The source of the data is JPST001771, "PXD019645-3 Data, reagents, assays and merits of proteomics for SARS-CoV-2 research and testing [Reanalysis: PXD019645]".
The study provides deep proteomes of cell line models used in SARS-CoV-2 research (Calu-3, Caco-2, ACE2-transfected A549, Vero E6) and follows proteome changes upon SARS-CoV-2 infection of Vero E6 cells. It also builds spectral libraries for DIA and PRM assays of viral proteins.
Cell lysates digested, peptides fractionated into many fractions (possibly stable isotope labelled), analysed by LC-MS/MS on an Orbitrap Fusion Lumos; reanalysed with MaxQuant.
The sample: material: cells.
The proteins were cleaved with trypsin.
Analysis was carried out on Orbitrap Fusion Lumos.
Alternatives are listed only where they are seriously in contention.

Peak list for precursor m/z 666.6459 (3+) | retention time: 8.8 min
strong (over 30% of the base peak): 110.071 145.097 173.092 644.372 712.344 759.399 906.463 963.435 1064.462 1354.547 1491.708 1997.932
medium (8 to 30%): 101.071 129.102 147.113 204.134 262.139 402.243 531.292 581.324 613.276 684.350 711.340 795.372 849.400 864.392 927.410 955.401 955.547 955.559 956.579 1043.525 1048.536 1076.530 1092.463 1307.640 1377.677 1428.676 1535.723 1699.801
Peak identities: y3 402.24, y4 531.29, y5 644.37, y6 759.40, y7 906.46, y8 1043.53, y11 1428.68, y13 1699.80, b7 795.37, b8 955.40, b9 1092.46, b11 1354.55, a8 927.41, a9 1064.46, parent 1997.93, immonium Q 101.07, immonium H 110.07
Suggested sequence: (+42.01)-GAQDRPQC(+57.02)HFDIEINR (confidence 0.99)
Modifications: acetylation on the N-terminus and carbamidomethylation on C8 | Monoisotopic mass: 1996.9174 Da | Matched intensity: 54% | Bond coverage: 9 of 15 | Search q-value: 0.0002 | Neutral mass: 1996.916 Da